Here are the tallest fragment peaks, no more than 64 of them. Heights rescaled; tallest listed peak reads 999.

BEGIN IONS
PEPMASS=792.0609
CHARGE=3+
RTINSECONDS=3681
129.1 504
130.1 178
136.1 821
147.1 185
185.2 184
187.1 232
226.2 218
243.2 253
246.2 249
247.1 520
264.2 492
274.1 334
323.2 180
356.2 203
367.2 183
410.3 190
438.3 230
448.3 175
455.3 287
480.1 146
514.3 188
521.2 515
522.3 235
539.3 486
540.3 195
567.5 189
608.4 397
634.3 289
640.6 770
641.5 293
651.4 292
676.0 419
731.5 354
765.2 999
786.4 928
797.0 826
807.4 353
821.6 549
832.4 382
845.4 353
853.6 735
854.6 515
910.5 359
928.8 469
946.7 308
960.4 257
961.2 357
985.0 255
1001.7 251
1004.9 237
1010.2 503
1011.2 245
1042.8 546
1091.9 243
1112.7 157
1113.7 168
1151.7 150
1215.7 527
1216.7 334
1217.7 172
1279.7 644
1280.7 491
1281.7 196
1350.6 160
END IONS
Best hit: QYYTLLNQAPDM(ox)LHRFYGK - confident, 99%
Mods: oxidation on M12; Molecular formula: C109H160N28O30S; From protein: Ras GTPase-activating protein-binding protein 1 (G3BP1, Q13283); Protein positions: 18-36
Fragment annotation: 147.1 = y1, 367.2 = y3, 514.3 = y4, 807.4 = y6, 1279.7 = y10, 640.6 = y10++, 1350.6 = y11, 676.0 = y11++, 797.0 = y13++, 853.6 = y14++, 960.4 = y16++, 455.3 = b3, 1004.9 = b16++, 129.1 = y1-H2O, 187.1 = y2-NH3, 274.1 = b2-H2O, 438.3 = b3-NH3, 651.4 = b5-H2O, 264.2 = a2, 539.3 = b9-H2O++ or b4-NH3, 786.4 = p-H2O+++, 136.1 = imm(Y), 1280.7 = y10 iso1

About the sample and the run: Sample from Homo sapiens. The study asks which proteins associate with the CTP synthetase CTPS1. GFP-tagged CTPS1 or GFP alone was stably expressed in CTPS1-knockout HEK293T cells and pulled down with anti-GFP beads for interactor identification by LC-MS/MS, with four independent samples per bait. Conditions of this sample: strain: HEK293T; material: cells; extract: GFP-Trap immunoprecipitate, on-bead tryptic digest. The peptides result from digestion with trypsin. How were the spectra acquired? On Orbitrap Fusion, using HCD. Low-resolution MS/MS; allow 0.5 m/z on fragment masses.